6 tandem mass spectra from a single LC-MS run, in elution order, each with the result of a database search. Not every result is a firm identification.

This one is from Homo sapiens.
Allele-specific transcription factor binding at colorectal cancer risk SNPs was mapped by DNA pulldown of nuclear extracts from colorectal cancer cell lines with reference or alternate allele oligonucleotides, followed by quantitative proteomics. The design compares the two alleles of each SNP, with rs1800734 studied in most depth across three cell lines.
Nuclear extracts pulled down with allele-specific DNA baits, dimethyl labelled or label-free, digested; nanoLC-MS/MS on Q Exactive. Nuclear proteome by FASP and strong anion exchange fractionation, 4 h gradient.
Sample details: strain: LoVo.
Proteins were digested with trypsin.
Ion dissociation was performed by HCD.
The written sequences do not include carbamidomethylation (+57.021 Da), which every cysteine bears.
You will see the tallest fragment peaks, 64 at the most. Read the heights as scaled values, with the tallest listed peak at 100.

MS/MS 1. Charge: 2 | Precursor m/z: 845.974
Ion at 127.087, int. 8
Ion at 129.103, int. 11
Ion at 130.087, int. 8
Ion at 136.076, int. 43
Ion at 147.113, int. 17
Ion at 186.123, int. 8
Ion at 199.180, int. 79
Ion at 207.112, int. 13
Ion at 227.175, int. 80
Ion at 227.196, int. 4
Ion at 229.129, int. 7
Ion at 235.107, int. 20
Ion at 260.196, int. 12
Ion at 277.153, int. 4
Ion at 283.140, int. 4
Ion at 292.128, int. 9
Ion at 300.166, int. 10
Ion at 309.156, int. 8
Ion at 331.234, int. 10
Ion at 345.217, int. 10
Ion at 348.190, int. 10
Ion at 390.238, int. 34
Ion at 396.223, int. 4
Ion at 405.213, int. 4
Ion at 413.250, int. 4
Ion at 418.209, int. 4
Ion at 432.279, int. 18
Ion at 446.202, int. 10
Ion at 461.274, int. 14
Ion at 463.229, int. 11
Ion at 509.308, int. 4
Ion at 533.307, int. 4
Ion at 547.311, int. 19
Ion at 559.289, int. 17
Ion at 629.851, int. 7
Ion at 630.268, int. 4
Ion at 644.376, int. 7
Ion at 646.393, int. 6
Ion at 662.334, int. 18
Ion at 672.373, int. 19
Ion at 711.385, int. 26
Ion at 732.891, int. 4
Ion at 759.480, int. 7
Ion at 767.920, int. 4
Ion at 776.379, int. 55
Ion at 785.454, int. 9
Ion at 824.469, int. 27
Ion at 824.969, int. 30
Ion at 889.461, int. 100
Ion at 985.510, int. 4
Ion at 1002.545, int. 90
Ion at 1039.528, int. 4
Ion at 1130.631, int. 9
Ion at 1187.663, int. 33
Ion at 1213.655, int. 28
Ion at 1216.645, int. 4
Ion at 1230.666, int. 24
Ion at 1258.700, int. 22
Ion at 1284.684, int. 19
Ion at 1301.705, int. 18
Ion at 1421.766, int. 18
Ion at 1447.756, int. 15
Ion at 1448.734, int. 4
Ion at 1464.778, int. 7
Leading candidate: LIYAGK[Carbamyl]ILNDDTALK (prob. 50%) / [Carbamyl]-LIYAGKILNDDTALK (prob. 45%)
Same sequence; the site is what is uncertain.
Species: Homo sapiens
Peak identities (first sequence): 889.461: y(8), 1002.545: y(9), 227.175: b(2), 199.180: a(2), 776.379: y(7), 136.076: imm Y, 390.238: b(3), 1230.666: y(11), 235.107: int(YA), 1284.684: y(12)-NH3, 672.373: b(6)-NH3, 547.311: y(5), 1301.705: y(12), 662.334: y(6), 432.279: y(4), 147.113: y(1), 461.274: b(4), 207.112: int(YA-CO), 260.196: y(2), 129.103: y(1)-H2O, 463.229: int(YAGK[Carbamyl]), 300.166: int(AGK[Carbamyl]), 331.234: y(3), 348.190: int(IYA), 292.128: int(YAG), 785.454: b(7)-NH3, 130.087: y(1)-NH3, 1464.778: y(13), 229.129: int(GK[Carbamyl]), 732.891: y(13)++, 277.153: int(IY), 405.213: int(IYAG), 985.510: y(9)-NH3, 413.250: int(AGK[Carbamyl]I)

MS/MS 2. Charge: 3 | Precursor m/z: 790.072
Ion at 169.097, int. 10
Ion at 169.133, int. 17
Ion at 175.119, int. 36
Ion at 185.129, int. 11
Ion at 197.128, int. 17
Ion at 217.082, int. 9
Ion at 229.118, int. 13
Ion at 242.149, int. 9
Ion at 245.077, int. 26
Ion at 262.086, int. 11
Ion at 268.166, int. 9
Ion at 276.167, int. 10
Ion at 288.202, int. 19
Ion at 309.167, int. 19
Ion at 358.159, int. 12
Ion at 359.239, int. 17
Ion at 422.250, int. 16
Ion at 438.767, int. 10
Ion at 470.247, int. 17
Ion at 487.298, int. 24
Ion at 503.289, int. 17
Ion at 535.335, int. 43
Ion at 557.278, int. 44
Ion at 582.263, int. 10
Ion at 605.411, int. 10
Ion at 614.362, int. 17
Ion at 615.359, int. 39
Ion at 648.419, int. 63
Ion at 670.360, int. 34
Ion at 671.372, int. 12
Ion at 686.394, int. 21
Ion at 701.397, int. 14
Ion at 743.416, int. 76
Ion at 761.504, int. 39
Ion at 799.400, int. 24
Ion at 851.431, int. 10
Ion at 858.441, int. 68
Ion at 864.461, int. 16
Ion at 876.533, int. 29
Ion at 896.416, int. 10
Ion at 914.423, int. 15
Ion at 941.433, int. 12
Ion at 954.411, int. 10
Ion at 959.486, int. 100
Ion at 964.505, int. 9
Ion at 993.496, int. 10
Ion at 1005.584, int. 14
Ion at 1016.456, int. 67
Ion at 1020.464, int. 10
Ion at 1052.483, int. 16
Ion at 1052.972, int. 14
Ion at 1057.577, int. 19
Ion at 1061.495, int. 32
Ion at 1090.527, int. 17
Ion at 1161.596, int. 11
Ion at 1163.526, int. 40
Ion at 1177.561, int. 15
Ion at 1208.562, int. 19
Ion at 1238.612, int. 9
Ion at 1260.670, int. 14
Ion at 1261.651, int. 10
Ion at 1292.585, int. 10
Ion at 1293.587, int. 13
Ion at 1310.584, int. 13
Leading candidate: [Carbamyl]-HKIIILDEADSMTDGAQQALR (prob. 99%)
Chemical formula: C99H166N30O35S | Species: Homo sapiens | Residues whose order the peaks leave open: H1-K2
Peak identities: 959.486: y(9), 743.416: y(7), 858.441: y(8), 648.419: b(5), 535.335: b(4), 761.504: b(6), 615.359: y(5), 175.119: y(1), 876.533: b(7), 245.077: int(DE), 487.298: y(4), 686.394: y(6), 288.202: y(2), 309.167: b(2), 503.289: b(8)++, 1090.527: y(10), 359.239: y(3), 422.250: b(3), 1177.561: y(11), 1293.587: y(12) 13C, 229.118: int(LD), 358.159: int(LDE), 185.129: int(AL), 1292.585: y(12), 1261.651: b(11)-NH3, 438.767: b(7)++, 217.082: int(TD)
Probably mixed in: VPAPVTM[Oxidation]DSFFFGCELSGHTR, 3+, precursor 791.03. Ions: 197.128: b(2), 268.166: b(3), 276.167: y(2), 470.247: y(4), 557.278: y(5), 670.360: y(6), 799.400: y(7), 914.423: b(9), 1016.456: y(9), 1061.495: b(10), 1163.526: y(10), 1208.562: b(11), 1310.584: y(11)

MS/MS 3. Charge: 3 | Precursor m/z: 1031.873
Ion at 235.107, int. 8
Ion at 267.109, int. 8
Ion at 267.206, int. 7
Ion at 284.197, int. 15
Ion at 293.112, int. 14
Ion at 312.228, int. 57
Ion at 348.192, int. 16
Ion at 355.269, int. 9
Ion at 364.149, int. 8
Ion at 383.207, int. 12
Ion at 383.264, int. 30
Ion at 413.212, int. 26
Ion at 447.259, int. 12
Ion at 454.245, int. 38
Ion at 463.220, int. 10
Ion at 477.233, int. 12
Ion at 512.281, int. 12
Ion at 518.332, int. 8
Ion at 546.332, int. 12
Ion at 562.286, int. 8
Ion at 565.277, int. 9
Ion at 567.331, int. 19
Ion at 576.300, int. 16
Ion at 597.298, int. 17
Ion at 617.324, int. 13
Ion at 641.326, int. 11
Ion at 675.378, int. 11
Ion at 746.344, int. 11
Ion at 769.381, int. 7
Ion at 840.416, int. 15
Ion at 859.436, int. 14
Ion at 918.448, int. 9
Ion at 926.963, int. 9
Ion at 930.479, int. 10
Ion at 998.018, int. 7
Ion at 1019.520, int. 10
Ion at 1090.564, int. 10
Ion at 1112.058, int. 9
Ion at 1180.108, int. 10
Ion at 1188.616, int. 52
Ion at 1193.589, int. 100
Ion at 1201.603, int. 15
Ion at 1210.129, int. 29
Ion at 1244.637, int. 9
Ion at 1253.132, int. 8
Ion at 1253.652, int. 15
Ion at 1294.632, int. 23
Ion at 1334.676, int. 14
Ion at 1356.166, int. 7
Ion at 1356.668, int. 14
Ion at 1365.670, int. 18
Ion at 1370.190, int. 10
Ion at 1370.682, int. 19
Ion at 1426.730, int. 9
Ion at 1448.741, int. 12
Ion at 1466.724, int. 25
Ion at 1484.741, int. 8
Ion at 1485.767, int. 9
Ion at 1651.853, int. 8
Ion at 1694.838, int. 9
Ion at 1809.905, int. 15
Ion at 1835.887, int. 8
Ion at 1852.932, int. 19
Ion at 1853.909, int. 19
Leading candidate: [Carbamyl]-VVLAYEPVWAIGTGKTATPQQAQEVHEK (prob. 55%) / VVLAYEPVWAIGTGK[Carbamyl]TATPQQAQEVHEK (prob. 45%)
Same sequence; the site is what is uncertain.
Species: Homo sapiens
Peak identities (first sequence): 1193.589: y(10), 1188.616: y(22)++, 454.245: int(PVWA), 413.212: y(3), 1466.724: y(13), 1294.632: y(11), 1370.682: y(25)++ 13C, 567.331: int(PVWAI), 1365.670: y(12), 597.298: y(10)++, 348.192: int(LAY), 284.197: int(VLA), 1809.905: y(17), 840.416: y(7), 1334.676: y(24)++, 293.112: int(YE), 512.281: y(4), 477.233: int(LAYE), 383.207: int(PVW), 447.259: int(VLAY), 641.326: y(5), 1180.108: y(22)-NH3++, 1090.564: y(20)++, 1370.190: y(25)++, 1426.730: y(26)++, 1244.637: y(23)-NH3++, 1253.132: y(23)++, 267.109: int(HE), 235.107: int(AY), 364.149: int(AYE), 1651.853: y(15), 769.381: y(6)

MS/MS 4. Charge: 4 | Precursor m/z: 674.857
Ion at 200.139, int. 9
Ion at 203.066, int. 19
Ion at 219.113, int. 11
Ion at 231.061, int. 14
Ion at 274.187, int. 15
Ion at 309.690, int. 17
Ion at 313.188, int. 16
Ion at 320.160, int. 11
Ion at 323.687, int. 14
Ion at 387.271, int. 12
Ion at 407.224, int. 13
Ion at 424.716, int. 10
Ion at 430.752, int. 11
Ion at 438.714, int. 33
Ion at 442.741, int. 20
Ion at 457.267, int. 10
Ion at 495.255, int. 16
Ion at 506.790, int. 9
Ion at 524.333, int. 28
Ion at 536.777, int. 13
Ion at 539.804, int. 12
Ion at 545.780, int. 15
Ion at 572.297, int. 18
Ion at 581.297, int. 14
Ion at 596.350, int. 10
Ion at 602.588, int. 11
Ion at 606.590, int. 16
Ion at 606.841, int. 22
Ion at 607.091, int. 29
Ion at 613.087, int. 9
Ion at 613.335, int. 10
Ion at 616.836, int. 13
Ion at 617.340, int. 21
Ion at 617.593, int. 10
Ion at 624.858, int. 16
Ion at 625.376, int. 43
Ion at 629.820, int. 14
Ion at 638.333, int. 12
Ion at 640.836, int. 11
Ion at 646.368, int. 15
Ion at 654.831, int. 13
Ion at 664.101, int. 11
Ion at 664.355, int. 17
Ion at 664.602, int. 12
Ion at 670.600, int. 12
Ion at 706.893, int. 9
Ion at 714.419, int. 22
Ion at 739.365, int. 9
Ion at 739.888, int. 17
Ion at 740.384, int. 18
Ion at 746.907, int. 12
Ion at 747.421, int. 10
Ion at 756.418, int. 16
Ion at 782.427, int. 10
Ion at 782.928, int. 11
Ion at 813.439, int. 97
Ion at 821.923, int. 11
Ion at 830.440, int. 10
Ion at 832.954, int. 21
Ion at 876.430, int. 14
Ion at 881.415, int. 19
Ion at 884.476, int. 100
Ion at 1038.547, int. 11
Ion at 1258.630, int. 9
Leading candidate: [Carbamyl]-DDPSKPVHLTAFLGYKAGMTHIVR (prob. 60%) / DDPSKPVHLTAFLGYK[Carbamyl]AGMTHIVR (prob. 35%)
Same sequence; the site is what is uncertain.
Species: Homo sapiens
Peak identities (first sequence): 884.476: y(8), 813.439: y(7), 625.376: y(5), 607.091: y(22)++++ 13C2, 524.333: y(4), 606.841: y(22)++++ 13C, 832.954: y(15)++, 442.741: y(8)++, 606.590: y(22)++++, 756.418: y(6), 313.188: int(PSK), 274.187: y(2), 646.368: int(PSKPVH), 616.836: y(11)++, 407.224: y(7)++, 746.907: y(13)++, 387.271: y(3), 670.600: parent-NH3++++, 782.928: y(14)++ 13C, 320.160: int(TAF), 782.427: y(14)++, 506.790: y(9)++

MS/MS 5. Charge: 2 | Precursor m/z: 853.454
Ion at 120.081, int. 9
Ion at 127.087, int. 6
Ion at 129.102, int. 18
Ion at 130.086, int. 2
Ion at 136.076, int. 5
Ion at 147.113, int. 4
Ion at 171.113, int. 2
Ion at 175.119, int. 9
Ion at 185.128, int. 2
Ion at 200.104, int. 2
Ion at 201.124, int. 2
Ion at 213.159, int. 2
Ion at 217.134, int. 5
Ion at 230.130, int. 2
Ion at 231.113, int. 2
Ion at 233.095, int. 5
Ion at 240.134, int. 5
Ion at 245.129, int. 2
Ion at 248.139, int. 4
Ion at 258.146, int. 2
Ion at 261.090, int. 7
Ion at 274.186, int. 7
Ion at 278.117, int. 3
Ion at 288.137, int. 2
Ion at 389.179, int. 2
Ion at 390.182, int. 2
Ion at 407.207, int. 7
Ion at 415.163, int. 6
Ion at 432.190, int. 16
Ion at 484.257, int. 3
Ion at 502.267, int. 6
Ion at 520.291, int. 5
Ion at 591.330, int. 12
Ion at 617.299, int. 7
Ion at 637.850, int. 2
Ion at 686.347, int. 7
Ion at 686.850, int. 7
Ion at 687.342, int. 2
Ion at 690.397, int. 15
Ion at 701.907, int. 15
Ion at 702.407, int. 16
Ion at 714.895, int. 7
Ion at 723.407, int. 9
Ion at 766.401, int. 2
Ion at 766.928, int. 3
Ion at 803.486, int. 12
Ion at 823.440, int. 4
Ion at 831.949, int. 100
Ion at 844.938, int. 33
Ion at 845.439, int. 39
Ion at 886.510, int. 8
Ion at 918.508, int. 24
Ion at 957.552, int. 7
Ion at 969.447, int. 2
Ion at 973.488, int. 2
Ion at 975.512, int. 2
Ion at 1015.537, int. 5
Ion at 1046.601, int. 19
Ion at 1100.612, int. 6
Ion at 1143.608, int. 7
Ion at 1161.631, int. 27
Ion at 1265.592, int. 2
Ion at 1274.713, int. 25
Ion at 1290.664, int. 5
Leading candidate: [Carbamyl]-MEKLDKDIVALMTR (prob. 99%)
Chemical formula: C72H128N20O23S2 | Species: Homo sapiens | Residues whose order the peaks leave open: M1-E2, M12-T13
Peak identities: 845.439: parent-NH3++ 13C, 844.938: parent-NH3++, 1161.631: y(10), 1274.713: y(11), 918.508: y(8), 1046.601: y(9), 432.190: b(3), 702.407: y(12)++ 13C, 701.907: y(12)++, 690.397: y(6), 803.486: y(7), 591.330: y(5), 175.119: y(1), 1143.608: y(10)-H2O, 407.207: y(3), 415.163: b(3)-NH3, 520.291: y(4), 240.134: int(EK-H2O), 233.095: int(MT), 390.182: y(3)-NH3, 245.129: int(LM), 258.146: int(EK), 171.113: int(VA), 185.128: int(AL), 213.159: int(IV), 766.401: b(13)++

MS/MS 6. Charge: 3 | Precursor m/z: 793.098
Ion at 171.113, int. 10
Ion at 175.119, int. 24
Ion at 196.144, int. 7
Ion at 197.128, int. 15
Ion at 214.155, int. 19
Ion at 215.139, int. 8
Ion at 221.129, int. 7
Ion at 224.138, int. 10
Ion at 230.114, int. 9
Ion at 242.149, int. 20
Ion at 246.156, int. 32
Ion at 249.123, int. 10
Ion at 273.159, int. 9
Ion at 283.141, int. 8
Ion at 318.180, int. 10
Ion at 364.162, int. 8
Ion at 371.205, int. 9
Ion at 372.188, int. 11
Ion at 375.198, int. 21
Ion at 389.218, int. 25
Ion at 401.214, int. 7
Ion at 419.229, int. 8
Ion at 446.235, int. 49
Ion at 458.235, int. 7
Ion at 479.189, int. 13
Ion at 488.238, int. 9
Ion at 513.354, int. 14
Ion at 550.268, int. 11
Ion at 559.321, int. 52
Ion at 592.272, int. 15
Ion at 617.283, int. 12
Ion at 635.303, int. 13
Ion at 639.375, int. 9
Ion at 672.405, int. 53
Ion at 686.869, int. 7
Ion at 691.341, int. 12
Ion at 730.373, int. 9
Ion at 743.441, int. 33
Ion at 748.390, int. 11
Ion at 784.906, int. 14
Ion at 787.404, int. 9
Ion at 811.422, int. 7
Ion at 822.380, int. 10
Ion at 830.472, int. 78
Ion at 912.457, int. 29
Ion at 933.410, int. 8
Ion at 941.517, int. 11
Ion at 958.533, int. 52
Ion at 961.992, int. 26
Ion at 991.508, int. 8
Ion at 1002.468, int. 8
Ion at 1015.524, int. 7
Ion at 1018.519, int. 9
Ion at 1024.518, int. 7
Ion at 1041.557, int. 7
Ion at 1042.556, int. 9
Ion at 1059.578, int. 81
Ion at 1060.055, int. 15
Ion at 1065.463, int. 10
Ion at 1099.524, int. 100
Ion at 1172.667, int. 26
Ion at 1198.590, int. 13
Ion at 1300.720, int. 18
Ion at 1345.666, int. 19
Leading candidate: GIFTSEIGTK[Carbamyl]QITQSALLAEAR (prob. 99%)
Chemical formula: C103H173N29O35 | Species: Homo sapiens | Residues whose order the peaks leave open: G1-I2, S5-E6, G8-K10
Peak identities: 1059.578: y(10), 830.472: y(8), 672.405: y(6), 958.533: y(9), 559.321: y(5), 446.235: y(4), 743.441: y(7), 246.156: y(2), 1172.667: y(11), 175.119: y(1), 375.198: y(3), 242.149: int(QI), 214.155: int(QI-CO), 1300.720: y(12), 197.128: int(IT-H2O), 635.303: b(6), 748.390: b(7), 318.180: b(3), 171.113: b(2), 249.123: int(FT), 1042.556: y(10)-NH3, 730.373: b(7)-H2O, 230.114: int(TQ), 787.404: b(8)-H2O, 419.229: b(4), 215.139: int(IT), 401.214: b(4)-H2O, 221.129: int(FT-CO), 458.235: int(GTK[Carbamyl]Q)